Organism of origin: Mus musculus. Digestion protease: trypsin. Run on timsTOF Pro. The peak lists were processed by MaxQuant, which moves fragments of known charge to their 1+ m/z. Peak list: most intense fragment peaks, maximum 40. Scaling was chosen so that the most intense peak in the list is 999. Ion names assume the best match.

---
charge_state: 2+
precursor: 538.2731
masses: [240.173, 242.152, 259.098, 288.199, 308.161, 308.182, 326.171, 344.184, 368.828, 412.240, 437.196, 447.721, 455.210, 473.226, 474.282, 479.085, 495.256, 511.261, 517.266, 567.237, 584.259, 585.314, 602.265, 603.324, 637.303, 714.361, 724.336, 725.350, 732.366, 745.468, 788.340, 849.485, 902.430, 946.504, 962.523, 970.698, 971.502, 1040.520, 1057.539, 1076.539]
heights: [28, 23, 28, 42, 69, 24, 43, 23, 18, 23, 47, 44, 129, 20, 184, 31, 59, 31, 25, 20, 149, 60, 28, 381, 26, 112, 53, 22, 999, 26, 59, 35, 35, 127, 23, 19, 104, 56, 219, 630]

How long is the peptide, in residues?
A total of 7 residues.

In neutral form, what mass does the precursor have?
By the relation M = (m/z − 1.00728) × 2, M is 1074.532 Da.

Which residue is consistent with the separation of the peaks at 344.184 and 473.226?
Peak-to-peak difference 129.042; matches glutamate (E), residue mass 129.043.

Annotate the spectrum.
288.199 = y2 +LR, 474.282 = y3 +W, 603.324 = y4 +E, 732.366 = y5 +E, 946.504 = y6 +K[+86.0368], 344.184 = b2 +EK[+86.0368], 473.226 = b3 +E, 602.265 = b4 +E, 788.340 = b5 +W, 585.314 = y4-H2O, 714.361 = y5-H2O, 326.171 = b2-H2O, 455.210 = b3-H2O, 584.259 = b4-H2O

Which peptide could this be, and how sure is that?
{"EK[+86.0368]EEWLR": "85%"}

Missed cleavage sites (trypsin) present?
No.